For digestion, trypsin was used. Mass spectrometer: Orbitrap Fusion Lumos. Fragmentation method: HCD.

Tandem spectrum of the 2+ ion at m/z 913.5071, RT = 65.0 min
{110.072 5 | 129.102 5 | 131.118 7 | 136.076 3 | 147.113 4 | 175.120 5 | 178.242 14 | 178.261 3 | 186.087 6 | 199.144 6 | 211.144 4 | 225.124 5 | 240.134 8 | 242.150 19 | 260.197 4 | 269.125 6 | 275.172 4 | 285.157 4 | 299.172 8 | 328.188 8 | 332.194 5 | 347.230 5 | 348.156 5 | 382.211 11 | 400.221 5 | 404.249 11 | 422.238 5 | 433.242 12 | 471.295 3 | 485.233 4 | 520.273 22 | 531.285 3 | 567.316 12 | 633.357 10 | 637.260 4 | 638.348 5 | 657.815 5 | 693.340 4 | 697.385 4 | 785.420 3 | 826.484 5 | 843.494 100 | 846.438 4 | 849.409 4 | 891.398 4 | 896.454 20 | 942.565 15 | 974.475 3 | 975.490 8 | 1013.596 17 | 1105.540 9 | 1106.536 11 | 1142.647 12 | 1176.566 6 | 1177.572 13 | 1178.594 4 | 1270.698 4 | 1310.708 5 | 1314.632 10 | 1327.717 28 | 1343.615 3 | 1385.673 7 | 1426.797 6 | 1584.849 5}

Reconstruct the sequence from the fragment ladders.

Charge 2+ and m/z 913.5071 put the neutral mass of the precursor at 1825.000 Da.

y series (read from the C-terminus; start 19.018, water plus a proton):
y1 147.113: +128.095 = K
y2 275.172: +128.059 = Q
y3 332.194: +57.022 = G
y4 433.242: +101.048 = T
y5 520.273: +87.031 = S
y6 633.357: +113.084 = L/I
y8 843.494: +210.137 = a gap (could be L/I + P, in either order)
y9 942.565: +99.071 = V
y10 1013.596: +71.031 = A
y11 1142.647: +129.051 = E
y12 1270.698: +128.051 = Q
y13 1327.717: +57.019 = G
y14 1426.797: +99.080 = V
y16 1584.849: +158.052 = a gap (could be A + S, or G + T, in either order)
The gap from the last y ion to the whole peptide (MH+) is 241.16, which corresponds to a gap (could be L/I + Q, in either order)

b series, N-terminal residue first, counted from a proton (1.007):
b2 242.150: +241.143 = a gap (could be L/I + Q, in either order)
b3 299.172: +57.022 = G
b4 400.221: +101.049 = T

So far the sequence reads <gap 241.143>GTVGQEAV<gap 210.137>LSTGQK, with masses in place of the unread parts. L stands for leucine or isoleucine, which have the same mass.

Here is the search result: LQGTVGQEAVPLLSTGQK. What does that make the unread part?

- LQ: calculated 241.143, observed 241.143
- PL: calculated 210.137, observed 210.137
Calculated mass 1824.995 Da; observed 1825.000 Da.

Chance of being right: 99%
Fragment matches:
* 147.113 = y1 +K
* 275.172 = y2 +Q
* 332.194 = y3 +G
* 433.242 = y4 +T
* 520.273 = y5 +S
* 633.357 = y6 +L
* 843.494 = y8 +PL
* 942.565 = y9 +V
* 1013.596 = y10 +A
* 1142.647 = y11 +E
* 1270.698 = y12 +Q
* 1327.717 = y13 +G
* 1426.797 = y14 +V
* 1584.849 = y16 +GT
* 242.150 = b2 +LQ
* 299.172 = b3 +G
* 400.221 = b4 +T
* 129.102 = y1-H2O
* 1310.708 = y13-NH3
* 225.124 = b2-NH3
* 382.211 = b4-H2O
* 186.087 = int(QG)
* 211.144 = int(PL)
* 285.157 = int(VGQ)